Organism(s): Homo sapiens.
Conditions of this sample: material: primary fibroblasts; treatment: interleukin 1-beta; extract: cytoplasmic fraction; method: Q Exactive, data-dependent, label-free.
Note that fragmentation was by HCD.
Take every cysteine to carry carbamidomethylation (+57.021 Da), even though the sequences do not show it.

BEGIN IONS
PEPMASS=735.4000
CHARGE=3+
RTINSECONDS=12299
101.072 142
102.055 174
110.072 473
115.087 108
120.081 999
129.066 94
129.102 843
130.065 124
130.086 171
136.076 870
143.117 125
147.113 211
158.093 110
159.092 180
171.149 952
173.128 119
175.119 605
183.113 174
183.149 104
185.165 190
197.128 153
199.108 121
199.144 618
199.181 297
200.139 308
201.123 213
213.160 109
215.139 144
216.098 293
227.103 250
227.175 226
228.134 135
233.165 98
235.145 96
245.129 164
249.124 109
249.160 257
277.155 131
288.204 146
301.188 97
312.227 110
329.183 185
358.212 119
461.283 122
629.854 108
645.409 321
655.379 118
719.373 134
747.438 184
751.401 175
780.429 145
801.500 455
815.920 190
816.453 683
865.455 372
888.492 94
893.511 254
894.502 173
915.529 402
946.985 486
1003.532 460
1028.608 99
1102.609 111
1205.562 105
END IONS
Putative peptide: VVLYVENERWDGVPFILR
Confidence: 0.99
Calculated monoisotopic mass: 2203.1790 Da | Precursor error: -0.4 ppm | Matched intensity: 55% | Source protein: Glucose-6-phosphate 1-dehydrogenase (G6PD, P11413)
Peak labels: 102.055 = immonium E, 120.081 = immonium F, 136.076 = immonium Y, 158.093 = y1-NH3, 159.092 = immonium W, 171.149 = a2, 175.119 = y1, 185.165 = internal VL-CO, 197.128 = internal VP, 199.144 = b2, 199.181 = internal IL-CO, 213.160 = internal VL, 227.175 = internal IL, 245.129 = internal PF, 249.160 = internal LY-CO, 277.155 = internal LY, 288.204 = y2, 312.227 = b3, 358.212 = internal PFI, 629.854 = y10++, 645.409 = y5, 751.401 = y12++, 801.500 = y7, 815.920 = y13++, 865.455 = y14++, 946.985 = y15++, 1003.532 = y16++